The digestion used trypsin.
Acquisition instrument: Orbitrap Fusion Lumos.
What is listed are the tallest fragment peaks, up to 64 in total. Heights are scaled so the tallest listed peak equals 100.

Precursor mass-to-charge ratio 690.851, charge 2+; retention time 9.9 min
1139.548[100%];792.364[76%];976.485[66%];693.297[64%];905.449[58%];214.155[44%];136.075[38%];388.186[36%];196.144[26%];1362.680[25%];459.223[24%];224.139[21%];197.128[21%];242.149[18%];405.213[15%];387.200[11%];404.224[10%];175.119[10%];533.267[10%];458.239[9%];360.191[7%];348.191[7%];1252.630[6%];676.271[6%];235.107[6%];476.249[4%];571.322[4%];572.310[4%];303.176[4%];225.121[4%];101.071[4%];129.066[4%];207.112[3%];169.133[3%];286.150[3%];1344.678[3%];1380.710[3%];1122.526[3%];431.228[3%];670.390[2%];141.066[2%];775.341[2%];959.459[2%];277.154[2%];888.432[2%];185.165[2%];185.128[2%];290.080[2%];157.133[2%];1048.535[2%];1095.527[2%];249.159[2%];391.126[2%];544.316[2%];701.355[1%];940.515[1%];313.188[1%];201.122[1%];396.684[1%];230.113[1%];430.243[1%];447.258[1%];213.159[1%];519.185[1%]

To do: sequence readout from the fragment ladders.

Precursor neutral mass is 1379.687 Da (m/z 690.851, charge state 2+).

y series read C-terminus first; origin at water plus a proton (19.018):
y1 175.119: +156.101 = R
y2 303.176: +128.057 = Q
y3 404.224: +101.048 = T
y4 533.267: +129.043 = E
y5 693.297: +160.030 = C(+57.02)
y6 792.364: +99.067 = V
y7 905.449: +113.085 = L/I
y8 976.485: +71.036 = A
y9 1139.548: +163.063 = Y
y10 1252.630: +113.082 = L/I
Step from the final y ion to the whole peptide (MH+): 128.06 = Q

The b series goes from the N-terminus, and its starting value is a proton (1.007):
b2 242.149: +241.142 = possibly L/I + Q (order not shown)
b3 405.213: +163.064 = Y
b4 476.249: +71.036 = A

Match = QLYALVC[+57.0215]ETQR, mass (calc.) = 1379.687 Da. These steps cannot tell L from I.

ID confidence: 0.99
Fragment ions:
* 1139.548 = y(9)
* 792.364 = y(6)
* 976.485 = y(8)
* 693.297 = y(5)
* 905.449 = y(7)
* 214.155 = a(2)
* 136.075 = imm Y
* 388.186 = b(3)-NH3
* 459.223 = b(4)-NH3
* 224.139 = b(2)-H2O
* 242.149 = b(2)
* 405.213 = b(3)
* 387.200 = b(3)-H2O
* 404.224 = y(3)
* 175.119 = y(1)
* 533.267 = y(4)
* 458.239 = b(4)-H2O
* 348.191 = int LYA
* 1252.630 = y(10)
* 676.271 = y(5)-NH3
* 235.107 = int YA
* 476.249 = b(4)
* 571.322 = b(5)-H2O
* 572.310 = b(5)-NH3
* 303.176 = y(2)
* 225.121 = b(2)-NH3
* 101.071 = a(1)
* 207.112 = int YA-CO
* 286.150 = y(2)-NH3
* 1122.526 = y(9)-NH3
* 670.390 = b(6)-H2O
* 775.341 = y(6)-NH3
* 959.459 = b(8)-H2O
* 277.154 = int LY
* 185.165 = int LV-CO
* 185.128 = int AL
* 290.080 = int C[+57.0215]E
* 157.133 = int AL-CO
* 249.159 = int LY-CO
* 391.126 = int C[+57.0215]ET
* 396.684 = y(6)++
* 230.113 = int TQ
* 447.258 = int YALV
* 213.159 = int LV
* 519.185 = int C[+57.0215]ETQ